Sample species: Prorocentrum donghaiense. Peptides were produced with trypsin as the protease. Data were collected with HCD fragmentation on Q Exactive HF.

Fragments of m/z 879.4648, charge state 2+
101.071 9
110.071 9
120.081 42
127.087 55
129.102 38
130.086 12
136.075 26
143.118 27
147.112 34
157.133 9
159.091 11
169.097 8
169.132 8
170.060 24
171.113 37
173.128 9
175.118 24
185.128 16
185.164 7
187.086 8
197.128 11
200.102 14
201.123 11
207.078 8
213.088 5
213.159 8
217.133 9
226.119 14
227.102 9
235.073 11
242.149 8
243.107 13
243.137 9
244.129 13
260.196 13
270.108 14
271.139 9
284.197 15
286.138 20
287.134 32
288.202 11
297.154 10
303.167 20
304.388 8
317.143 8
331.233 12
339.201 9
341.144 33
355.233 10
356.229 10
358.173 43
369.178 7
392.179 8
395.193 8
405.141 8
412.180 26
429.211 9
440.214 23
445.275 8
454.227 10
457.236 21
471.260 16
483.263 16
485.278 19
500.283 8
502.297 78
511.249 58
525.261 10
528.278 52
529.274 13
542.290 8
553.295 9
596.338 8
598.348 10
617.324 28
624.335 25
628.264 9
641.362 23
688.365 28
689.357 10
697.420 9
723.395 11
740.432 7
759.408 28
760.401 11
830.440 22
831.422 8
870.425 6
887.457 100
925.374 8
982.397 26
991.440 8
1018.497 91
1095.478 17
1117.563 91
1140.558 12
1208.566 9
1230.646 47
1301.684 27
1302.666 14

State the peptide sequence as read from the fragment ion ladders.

The uncharged mass of the precursor at m/z 879.4648 (2+) is 1756.915 Da.

y series (read from the C-terminus; start 19.018, water plus a proton):
y1 147.112: +128.094 = K
y2 260.196: +113.084 = L/I
y3 331.233: +71.037 = A
y4 445.275: +114.042 = N
y5 502.297: +57.022 = G
y6 617.324: +115.027 = D
y7 688.365: +71.041 = A
y9 830.440: +142.075 = a mass that would fit A + A
y10 887.457: +57.017 = G
y11 1018.497: +131.040 = M
y12 1117.563: +99.066 = V
y13 1230.646: +113.083 = L/I
y14 1301.684: +71.038 = A
From: last y ion; to: whole peptide (MH+); difference: 456.24 = residues not identified by this step

b ladder, starting at 1.007 for a proton, read from the N-terminus:
b2 171.113: +170.106 = a gap that fits A + V, or G + L/I (order open)
b3 286.138: +115.025 = D
b4 457.236: +171.098 = K(+43.01)
b5 528.278: +71.042 = A
b6 641.362: +113.084 = L/I
b7 740.432: +99.070 = V

Partial sequence: <170.106>DK[Carbamyl]ALVMG<142.075>ADGNALK. L = Leu or Ile.

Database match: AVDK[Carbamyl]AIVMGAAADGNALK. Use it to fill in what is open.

170.106 Da is AV, whose residues add up to 170.106.
142.075 Da is AA, whose residues add up to 142.074.
Its calculated mass is 1756.914 Da, and the precursor gives 1756.915.

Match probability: 90%
Fragment matches:
y1-H2O+ 129.102
y1-NH3+ 130.086
a2+ 143.118
y1+ 147.112
int AI-CO 157.133
b2+ 171.113
int AI 185.128
int IV-CO 185.164
int GAA 200.102
int IV 213.159
int GNA 243.107
y2+ 260.196
int GAAA 271.139
int AIV 284.197
b3+ 286.138
int DK[Carbamyl] 287.134
y3+ 331.233
int K[Carbamyl]AI 356.229
int DK[Carbamyl]A 358.173
b4-NH3+ 440.214
y4+ 445.275
b4+ 457.236
a5+ 500.283
y5+ 502.297
b5-NH3+ 511.249
b5+ 528.278
y6+ 617.324
b6-NH3+ 624.335
b6+ 641.362
y7+ 688.365
b7-NH3+ 723.395
b7+ 740.432
y9+ 830.440
y10-NH3+ 870.425
y10+ 887.457
y11+ 1018.497
y12+ 1117.563
y13+ 1230.646
y14+ 1301.684